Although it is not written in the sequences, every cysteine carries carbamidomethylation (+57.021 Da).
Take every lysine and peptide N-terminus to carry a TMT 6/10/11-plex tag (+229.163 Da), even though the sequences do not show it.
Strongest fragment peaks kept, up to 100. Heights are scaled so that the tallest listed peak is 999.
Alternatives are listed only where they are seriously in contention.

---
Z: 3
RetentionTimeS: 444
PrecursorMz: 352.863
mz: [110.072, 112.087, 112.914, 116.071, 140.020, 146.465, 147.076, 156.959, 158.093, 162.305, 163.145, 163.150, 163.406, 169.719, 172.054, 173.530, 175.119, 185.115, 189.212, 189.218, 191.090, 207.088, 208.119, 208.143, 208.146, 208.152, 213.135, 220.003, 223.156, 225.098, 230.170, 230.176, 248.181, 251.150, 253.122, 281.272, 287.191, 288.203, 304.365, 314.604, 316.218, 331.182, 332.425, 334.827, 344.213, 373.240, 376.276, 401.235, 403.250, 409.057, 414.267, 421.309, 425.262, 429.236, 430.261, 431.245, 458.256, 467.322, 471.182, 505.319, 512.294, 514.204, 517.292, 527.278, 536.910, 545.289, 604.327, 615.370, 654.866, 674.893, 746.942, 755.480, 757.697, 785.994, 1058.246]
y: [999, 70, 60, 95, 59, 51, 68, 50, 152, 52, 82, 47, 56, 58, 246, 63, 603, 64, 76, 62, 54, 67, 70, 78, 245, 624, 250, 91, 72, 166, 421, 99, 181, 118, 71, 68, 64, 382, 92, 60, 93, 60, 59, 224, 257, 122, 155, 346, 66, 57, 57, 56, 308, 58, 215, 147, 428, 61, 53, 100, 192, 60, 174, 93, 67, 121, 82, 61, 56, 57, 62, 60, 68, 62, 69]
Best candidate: GGGGSSHLR
Reliability: very strong, 99%
Other contenders: none in contention
Mods: only the fixed ones
Chemical formula: C40[13C]4H74N15[15N]O14
Calculated mass: 1055.5675 Da
Protein's organism: Homo sapiens
Measured neutral mass: 1055.567 Da
Order not fixed by the main ion series: none
What each peak is:
Imm-H	110.07
y1+	175.12
b4+	458.26
cleaved tag	230.17
y2+	288.20
b3+	401.24
y3+	425.26
b2+	344.21
y3++	213.14
a4+	430.26
y4+	512.29
a5+	517.29
int SH	225.10
y1-NH3+	158.09
a3+	373.24
b5+	545.29
int HL	251.15
a2+	316.22
b5-H2O+	527.28
int HL-CO	223.16
Imm-R-NH3	112.09
int SH-H2O	207.09
b1+	287.19

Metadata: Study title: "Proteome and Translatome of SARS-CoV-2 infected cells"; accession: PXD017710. The biological source of the sample is Homo sapiens. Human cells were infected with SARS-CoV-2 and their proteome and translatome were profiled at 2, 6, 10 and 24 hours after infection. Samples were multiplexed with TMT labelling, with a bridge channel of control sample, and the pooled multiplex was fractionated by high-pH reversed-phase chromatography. Conditions of this sample: run type: fraction series; material: cells; fraction: 6. The enzyme used for digestion was trypsin. Instrument: Q Exactive HF (fragmentation by HCD).